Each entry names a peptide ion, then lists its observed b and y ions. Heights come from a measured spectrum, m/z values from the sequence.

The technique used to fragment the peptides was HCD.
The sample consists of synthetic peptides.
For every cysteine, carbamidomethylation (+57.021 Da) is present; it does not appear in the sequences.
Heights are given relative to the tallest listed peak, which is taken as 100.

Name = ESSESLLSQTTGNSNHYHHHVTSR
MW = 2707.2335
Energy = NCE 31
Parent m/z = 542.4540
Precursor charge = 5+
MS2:
1. 583.272	100 "y15+++"
2. 217.082	86 "b2"
3. 549.589	83 "y14+++"
4. 773.356	63 "y13++"
5. 874.404	49 "y15++"
6. 515.907	41 "y13+++"
7. 823.880	41 "y14++"
8. 304.114	33 "b3"
9. 654.969	32 "y17+++"
10. 599.326	31 "y5"
11. 300.167	27 "y5++"
12. 368.696	27 "y6++"
13. 633.273	27 "b6"
14. 462.267	23 "y4"
15. 687.824	23 "y11++"
16. 644.308	20 "y10++"
17. 587.287	20 "y9++"
18. 736.385	17 "y6"
19. 363.199	17 "y3"
20. 520.189	13 "b5"
21. 518.757	12 "y8++"
22. 744.846	12 "y12++"
23. 625.958	10 "y16+++"
24. 873.444	10 "y7"
25. 437.226	9 "y7++"
26. 746.357	8 "b7"
27. 433.157	7 "b4"
28. 692.663	7 "y18+++"
29. 458.885	5 "y11+++"
30. 938.433	5 "y16++"
31. 496.900	4 "y12+++"
32. 981.949	4 "y17++"
33. 816.371	4 "b22+++"
34. 175.119	4 "y1"
35. 730.358	4 "y19+++"
36. 1036.507	3 "y8"
37. 658.293	3 "b18+++"
38. 759.369	3 "y20+++"
39. 262.151	2 "y2"
40. 391.860	2 "y9+++"

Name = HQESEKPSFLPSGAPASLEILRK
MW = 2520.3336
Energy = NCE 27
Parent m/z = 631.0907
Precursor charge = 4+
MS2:
1. 669.891	100 "y13++"
2. 748.362	48 "b14++"
3. 513.819	39 "y9++"
4. 592.291	35 "b10++"
5. 658.425	18 "y5"
6. 739.337	16 "b6"
7. 595.009	16 "y17+++"
8. 712.844	13 "b13++"
9. 529.382	12 "y4"
10. 795.432	12 "y22+++"
11. 858.541	11 "y7"
12. 147.113	10 "y1"
13. 584.285	10 "b17+++"
14. 1026.631	9 "y9"
15. 266.125	9 "b2"
16. 611.242	8 "b5"
17. 771.509	8 "y6"
18. 832.407	8 "b16++"
19. 929.578	8 "y8"
20. 799.967	7 "y15++"
21. 792.417	7 "b22+++"
22. 535.749	6 "b9++"
23. 446.930	6 "y13+++"
24. 416.298	6 "y3"
25. 726.433	6 "y14++"
26. 429.774	6 "y7++"
27. 621.364	5 "y12++"
28. 303.214	4 "y2"
29. 386.258	4 "y6++"

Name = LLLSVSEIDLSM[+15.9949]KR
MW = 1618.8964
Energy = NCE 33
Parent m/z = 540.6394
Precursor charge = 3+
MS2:
1. 697.371	100 "y12++"
2. 640.829	91 "y11++"
3. 227.175	87 "b2"
4. 547.779	54 "y9++"
5. 765.392	49 "y6"
6. 1094.551	42 "y9"
7. 597.313	37 "y10++"
8. 878.476	33 "y7"
9. 650.365	25 "y5"
10. 753.913	21 "y13++"
11. 537.281	20 "y4"
12. 1007.519	19 "y8"
13. 175.119	18 "y1"
14. 439.742	13 "y7++"
15. 1193.620	7 "y10"
16. 1280.651	5 "y11"
17. 340.259	5 "b3"
18. 450.249	5 "y3"
19. 303.214	3 "y2"

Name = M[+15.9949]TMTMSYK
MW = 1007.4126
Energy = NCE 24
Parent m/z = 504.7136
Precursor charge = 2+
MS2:
1. 760.337	100 "y6"
2. 629.296	74 "y5"
3. 249.090	51 "b2"
4. 861.384	35 "y7"
5. 397.208	27 "y3"
6. 528.249	23 "y4"
7. 147.113	14 "y1"
8. 310.176	11 "y2"
9. 380.131	9 "b3"
10. 481.179	4 "b4"
11. 380.672	3 "y6++"
12. 612.219	2 "b5"
13. 699.251	1 "b6"

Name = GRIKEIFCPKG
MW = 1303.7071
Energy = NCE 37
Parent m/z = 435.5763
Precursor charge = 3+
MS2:
1. 301.187	100 "y3"
2. 584.352	57 "b5"
3. 455.309	57 "b4"
4. 214.130	46 "b2"
5. 292.679	35 "b5++"
6. 204.134	33 "y2"
7. 461.218	29 "y4"
8. 608.286	22 "y5"
9. 327.214	19 "b3"
10. 349.221	11 "b6++"
11. 697.436	9 "b6"
12. 422.756	7 "b7++"
13. 844.504	6 "b7"
14. 721.370	5 "y6"
15. 850.413	2 "y7"
16. 228.158	2 "b4++"
17. 615.345	2 "b10++"
18. 304.647	1 "y5++"
19. 502.771	1 "b8++"
20. 1004.535	1 "b8"
21. 231.112	1 "y4++"

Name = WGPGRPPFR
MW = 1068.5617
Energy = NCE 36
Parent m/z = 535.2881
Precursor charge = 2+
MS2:
1. 516.293	100 "y4"
2. 175.119	73 "y1"
3. 413.738	29 "y7++"
4. 554.283	28 "b5"
5. 442.248	28 "y8++"
6. 729.415	24 "y6"
7. 895.457	19 "b8"
8. 365.211	14 "y6++"
9. 883.490	11 "y8"
10. 244.108	8 "b2"
11. 419.240	6 "y3"

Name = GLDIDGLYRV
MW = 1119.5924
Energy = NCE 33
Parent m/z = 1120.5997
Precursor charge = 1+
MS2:
1. 607.356	100 "y5"
2. 835.467	44 "y7"
3. 286.140	13 "b3"
4. 571.272	8 "b6"
5. 1003.521	6 "b9"
6. 684.356	4 "b7"
7. 399.224	3 "b4"
8. 437.251	3 "y3"
9. 950.494	3 "y8"
10. 722.383	2 "y6"
11. 274.187	2 "y2"
12. 514.251	2 "b5"
13. 847.420	2 "b8"
14. 171.113	1 "b2"
15. 550.335	1 "y4"

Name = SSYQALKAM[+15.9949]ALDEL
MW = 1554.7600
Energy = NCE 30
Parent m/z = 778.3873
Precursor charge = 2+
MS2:
1. 537.230	100 "b5"
2. 778.409	68 "b7"
3. 650.314	61 "b6"
4. 132.102	53 "y1"
5. 466.193	50 "b4"
6. 1067.519	46 "b10"
7. 1090.581	46 "y10"
8. 849.446	44 "b8"
9. 906.460	42 "y8"
10. 261.145	40 "y2"
11. 376.171	39 "y3"
12. 996.482	36 "b9"
13. 1019.544	35 "y9"
14. 338.135	31 "b3"
15. 1295.630	30 "b12"
16. 534.263	29 "b10++"
17. 175.071	27 "b2"
18. 498.745	21 "b9++"
19. 648.319	19 "b12++"
20. 1180.603	19 "b11"
21. 560.293	15 "y5"
22. 489.255	13 "y4"
23. 1218.640	10 "y11"
24. 425.227	9 "b8++"
25. 590.805	7 "b11++"

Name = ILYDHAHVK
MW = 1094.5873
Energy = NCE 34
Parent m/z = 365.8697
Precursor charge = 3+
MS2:
1. 706.363	100 "y6"
2. 147.113	91 "y1"
3. 454.277	67 "y4"
4. 383.240	67 "y3"
5. 591.336	54 "y5"
6. 296.172	53 "y5++"
7. 869.426	38 "y7"
8. 246.181	30 "y2"
9. 353.685	30 "y6++"
10. 435.217	23 "y7++"
11. 227.175	12 "b2"

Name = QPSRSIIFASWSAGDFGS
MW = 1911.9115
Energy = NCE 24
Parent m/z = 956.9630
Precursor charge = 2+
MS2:
1. 640.257	100 "y7"
2. 782.452	74 "b7"
3. 802.397	68 "b15++"
4. 929.520	68 "b8"
5. 1000.557	64 "b9"
6. 875.931	53 "b16++"
7. 553.225	51 "y6"
8. 1273.669	48 "b11"
9. 1131.474	48 "y11"
10. 826.337	47 "y8"
11. 310.140	40 "y3"
12. 482.188	32 "y5"
13. 1087.589	31 "b10"
14. 669.368	28 "b6"
15. 1360.701	24 "b12"
16. 1431.738	23 "b13"
17. 1244.558	18 "y12"
18. 892.934	15 "y17++"
19. 744.883	12 "b14++"
20. 425.167	9 "y4"
21. 1603.786	8 "b15"
22. 716.373	7 "b13++"
23. 1488.759	7 "b14"
24. 163.071	6 "y2"
25. 1444.674	6 "y14"
26. 844.407	5 "y16++"
27. 226.119	4 "b2"

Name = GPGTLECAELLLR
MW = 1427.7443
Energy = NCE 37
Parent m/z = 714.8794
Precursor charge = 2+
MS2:
1. 1003.524	100 "y8"
2. 874.482	77 "y7"
3. 1116.608	68 "y9"
4. 1274.677	40 "y11"
5. 155.081	36 "b2"
6. 714.451	28 "y6"
7. 175.119	26 "y1"
8. 514.371	22 "y4"
9. 212.103	18 "b3"
10. 1217.656	18 "y10"
11. 643.414	14 "y5"
12. 313.151	13 "b4"
13. 288.203	10 "y2"
14. 401.287	9 "y3"
15. 686.369	3 "y12++"
16. 426.235	2 "b5"
17. 555.277	1 "b6"

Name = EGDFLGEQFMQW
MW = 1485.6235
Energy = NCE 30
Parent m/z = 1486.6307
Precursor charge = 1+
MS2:
1. 562.251	100 "b5"
2. 302.098	98 "b3"
3. 876.373	84 "b8"
4. 333.156	77 "y2"
5. 748.315	70 "b7"
6. 449.167	67 "b4"
7. 1023.442	62 "b9"
8. 187.071	60 "b2"
9. 619.272	55 "b6"
10. 464.196	37 "y3"
11. 1154.482	17 "b10"
12. 739.323	15 "y5"
13. 611.265	11 "y4"
14. 205.097	7 "y1"
15. 1282.541	6 "b11"

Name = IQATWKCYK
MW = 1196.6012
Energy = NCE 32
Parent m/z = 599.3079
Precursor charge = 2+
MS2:
1. 956.466	100 "y7"
2. 242.150	62 "b2"
3. 470.207	41 "y3"
4. 885.429	36 "y6"
5. 147.113	25 "y1"
6. 784.381	23 "y5"
7. 542.766	20 "y8++"
8. 598.302	20 "y4"
9. 478.737	13 "y7++"
10. 313.187	13 "b3"
11. 310.176	11 "y2"
12. 1084.524	9 "y8"
13. 443.218	5 "y6++"
14. 888.440	3 "b7"

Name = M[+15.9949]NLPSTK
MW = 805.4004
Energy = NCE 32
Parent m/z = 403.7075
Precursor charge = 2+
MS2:
1. 432.245	100 "y4"
2. 147.113	37 "y1"
3. 262.086	30 "b2"
4. 335.193	24 "y3"
5. 375.170	20 "b3"
6. 248.160	17 "y2"
7. 545.329	13 "y5"
8. 659.372	9 "y6"
9. 216.626	3 "y4++"